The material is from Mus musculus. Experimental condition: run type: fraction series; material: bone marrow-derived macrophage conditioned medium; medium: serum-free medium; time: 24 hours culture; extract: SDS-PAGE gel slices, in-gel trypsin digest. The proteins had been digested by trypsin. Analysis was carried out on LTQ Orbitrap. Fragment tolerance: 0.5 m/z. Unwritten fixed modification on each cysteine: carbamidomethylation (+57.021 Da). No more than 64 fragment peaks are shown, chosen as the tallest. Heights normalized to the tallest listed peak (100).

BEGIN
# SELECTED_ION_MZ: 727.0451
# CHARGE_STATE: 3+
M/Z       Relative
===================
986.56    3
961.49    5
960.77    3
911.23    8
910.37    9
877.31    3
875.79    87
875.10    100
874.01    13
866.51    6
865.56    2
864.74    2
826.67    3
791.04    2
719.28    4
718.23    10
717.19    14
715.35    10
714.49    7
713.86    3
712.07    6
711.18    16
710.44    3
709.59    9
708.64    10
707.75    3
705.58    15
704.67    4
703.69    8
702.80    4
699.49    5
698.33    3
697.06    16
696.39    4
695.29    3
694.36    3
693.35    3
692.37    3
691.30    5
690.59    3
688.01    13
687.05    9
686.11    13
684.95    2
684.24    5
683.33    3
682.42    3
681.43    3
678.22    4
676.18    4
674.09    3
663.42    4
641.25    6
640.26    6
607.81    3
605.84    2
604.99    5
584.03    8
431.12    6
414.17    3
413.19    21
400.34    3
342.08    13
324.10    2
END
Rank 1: RPTVLGSSGCAPPENEPALVK [70%]
Measured neutral mass: 2178.113 Da
What each peak is: 875.10 (b17(2+)) | 413.19 (y4-NH3) | 711.18 (b7) | 705.58 (b14(2+)) | 712.07 (b7 iso1) | 691.30 (y13(2+)) | 414.17 (y4-NH3 iso1)